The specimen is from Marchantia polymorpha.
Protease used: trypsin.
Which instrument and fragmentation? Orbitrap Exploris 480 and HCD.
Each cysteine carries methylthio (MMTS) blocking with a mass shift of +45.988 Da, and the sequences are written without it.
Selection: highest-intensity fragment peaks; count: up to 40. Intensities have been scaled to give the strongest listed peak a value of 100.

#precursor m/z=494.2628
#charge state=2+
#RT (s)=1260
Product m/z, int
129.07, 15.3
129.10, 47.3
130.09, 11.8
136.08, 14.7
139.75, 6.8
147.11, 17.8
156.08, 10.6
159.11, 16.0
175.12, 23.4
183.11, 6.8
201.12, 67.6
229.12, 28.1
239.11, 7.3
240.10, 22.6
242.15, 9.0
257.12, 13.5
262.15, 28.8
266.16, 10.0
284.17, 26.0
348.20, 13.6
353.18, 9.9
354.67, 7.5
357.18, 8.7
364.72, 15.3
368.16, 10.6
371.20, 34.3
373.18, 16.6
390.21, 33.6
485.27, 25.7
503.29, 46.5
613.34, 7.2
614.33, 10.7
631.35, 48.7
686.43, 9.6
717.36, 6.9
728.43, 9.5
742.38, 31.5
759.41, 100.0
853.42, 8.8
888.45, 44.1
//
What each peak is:
- 175.12: y1
- 201.12: a2
- 229.12: b2
- 242.15: internal QL
- 257.12: internal QQ
- 262.15: y2
- 357.18: b3
- 371.20: y6-H2O²⁺
- 373.18: y3-NH3
- 390.21: y3
- 503.29: y4
- 613.34: y5-H2O
- 614.33: y5-NH3
- 631.35: y5
- 742.38: y6-NH3
- 759.41: y6
- 888.45: y7
Best candidate: VEQQLQSR (0.99)
PTMs: none
Elemental formula: C40H70N14O15
Theoretical neutral mass: 986.5145 Da
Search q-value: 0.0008
Neutral mass: 986.511 Da
Residues whose order the peaks leave open: none